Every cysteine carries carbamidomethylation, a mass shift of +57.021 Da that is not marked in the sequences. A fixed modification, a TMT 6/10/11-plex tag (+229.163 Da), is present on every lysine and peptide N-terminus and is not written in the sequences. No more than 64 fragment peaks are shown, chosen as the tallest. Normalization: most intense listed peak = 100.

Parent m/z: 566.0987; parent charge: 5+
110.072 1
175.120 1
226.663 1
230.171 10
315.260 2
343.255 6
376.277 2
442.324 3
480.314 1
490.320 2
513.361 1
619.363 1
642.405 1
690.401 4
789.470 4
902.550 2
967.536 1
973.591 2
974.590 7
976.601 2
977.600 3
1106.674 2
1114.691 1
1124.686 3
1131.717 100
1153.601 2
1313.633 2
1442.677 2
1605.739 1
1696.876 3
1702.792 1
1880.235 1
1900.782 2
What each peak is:
ion	m/z
y1 +R	175.120
y6	967.536
y8 +GE	1153.601
y9 +C	1313.633
y10 +E	1442.677
y11 +Y	1605.739
y12 +P	1702.792
b1 +I	343.255
b2 +H	480.314
b6	1124.686
b6-H2O	1106.674
a1	315.260
imm. H	110.072
tag ion	230.171
Leading candidate: IHTGEKPYECGECGKAFR
Estimated confidence: 90%
Lower-ranked matches: none
PTMs: only the fixed ones
Monoisotopic mass: 2825.4561 Da
Precursor error: +0.3 ppm
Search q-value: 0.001
From protein: Zinc finger protein 62 homolog (ZFP62, Q8NB50)
Taxon: Homo sapiens
Neutral mass: 2825.457 Da
Residues the ladder does not order: T3-K6, G11-E12, C13-F17

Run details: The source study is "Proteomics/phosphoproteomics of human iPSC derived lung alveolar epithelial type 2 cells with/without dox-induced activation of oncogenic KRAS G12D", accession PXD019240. Sample from Homo sapiens. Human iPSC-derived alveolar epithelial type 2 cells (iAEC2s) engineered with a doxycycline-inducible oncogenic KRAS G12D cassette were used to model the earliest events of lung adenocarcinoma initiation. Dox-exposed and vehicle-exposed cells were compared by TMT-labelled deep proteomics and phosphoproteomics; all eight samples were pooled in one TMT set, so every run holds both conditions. Digest: trypsin. The instrument used was Q Exactive HF-X. Fragments with a clear isotope pattern were recalculated as singly charged ions.